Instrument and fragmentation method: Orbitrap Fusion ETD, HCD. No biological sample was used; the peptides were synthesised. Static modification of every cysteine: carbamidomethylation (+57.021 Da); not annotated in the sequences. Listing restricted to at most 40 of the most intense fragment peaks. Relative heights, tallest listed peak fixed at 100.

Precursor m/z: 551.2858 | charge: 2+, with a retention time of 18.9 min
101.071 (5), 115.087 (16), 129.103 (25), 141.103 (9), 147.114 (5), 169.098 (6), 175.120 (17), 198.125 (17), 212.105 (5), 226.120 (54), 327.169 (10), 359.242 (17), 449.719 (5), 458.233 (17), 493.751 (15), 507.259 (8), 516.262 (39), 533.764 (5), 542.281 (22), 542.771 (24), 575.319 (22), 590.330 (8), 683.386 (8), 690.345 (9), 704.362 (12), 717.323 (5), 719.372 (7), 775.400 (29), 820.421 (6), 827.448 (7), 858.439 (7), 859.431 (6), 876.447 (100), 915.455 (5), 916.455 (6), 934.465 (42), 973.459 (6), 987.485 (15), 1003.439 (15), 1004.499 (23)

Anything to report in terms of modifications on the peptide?
No, none to report.

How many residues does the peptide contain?
10 residues in total.

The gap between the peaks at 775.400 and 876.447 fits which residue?
A difference of 101.047 is observed; it matches threonine (T), residue mass 101.048.

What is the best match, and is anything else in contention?
PQTAETDAIR
Certainty: very high

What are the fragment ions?
101.071,Imm-Q
175.120,y1
198.125,a2
226.120,b2
327.169,b3
359.242,y3
493.751,y9-18(2+)
542.281,precursor-18(2+)
542.771,precursor-17(2+)
575.319,y5
704.362,y6
775.400,y7
858.439,y8-18
859.431,y8-18+i
876.447,y8
987.485,y9-17
1004.499,y9